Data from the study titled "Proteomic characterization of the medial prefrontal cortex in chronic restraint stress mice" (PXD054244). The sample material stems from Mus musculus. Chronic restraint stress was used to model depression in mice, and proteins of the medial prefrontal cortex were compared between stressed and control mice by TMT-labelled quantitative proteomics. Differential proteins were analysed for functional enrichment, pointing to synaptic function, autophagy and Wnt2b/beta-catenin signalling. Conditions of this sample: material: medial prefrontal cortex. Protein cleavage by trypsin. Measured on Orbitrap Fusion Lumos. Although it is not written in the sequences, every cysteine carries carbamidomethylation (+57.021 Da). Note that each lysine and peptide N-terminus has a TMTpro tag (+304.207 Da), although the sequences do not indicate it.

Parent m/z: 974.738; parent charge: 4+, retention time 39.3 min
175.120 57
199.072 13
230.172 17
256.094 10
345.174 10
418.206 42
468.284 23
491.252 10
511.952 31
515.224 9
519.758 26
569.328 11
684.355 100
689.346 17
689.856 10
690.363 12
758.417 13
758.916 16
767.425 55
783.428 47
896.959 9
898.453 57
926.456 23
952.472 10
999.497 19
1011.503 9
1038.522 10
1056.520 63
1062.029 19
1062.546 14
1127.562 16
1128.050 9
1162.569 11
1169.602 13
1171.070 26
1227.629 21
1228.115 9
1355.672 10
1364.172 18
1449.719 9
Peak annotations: 175.120 [y1+], 418.206 [y3+], 689.346 [y5+], 345.174 [y5++], 767.425 [y10++], 511.952 [y10+++], 896.959 [y13++], 1011.503 [y15++], 1062.029 [y16++], 1127.562 [y17++], 1171.070 [y18++], 1227.629 [y19++], 1364.172 [y22++], 1038.522 [y26+++], 468.284 [b1+], 569.328 [b2+], 684.355 [b3+], 783.428 [b4+], 898.453 [b5+], 999.497 [b6+], 1056.520 [b7+], 1169.602 [b8+], 515.224 [y4-H2O+], 758.417 [y10-H2O++], 758.916 [y10-NH3++], 952.472 [y14-NH3++], 1162.569 [y18-NH3++], 1355.672 [y22-NH3++]
Best match: YTDVDTGLGTDLSMTTQSGDLPSKDRDQDR
Probability: 99%
Mods: only the fixed ones
Elemental formula: C149[13C]14H265N41[15N]4O62S
Backbone bonds with an ion: 18 of 29
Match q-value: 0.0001
Taxon: Mus musculus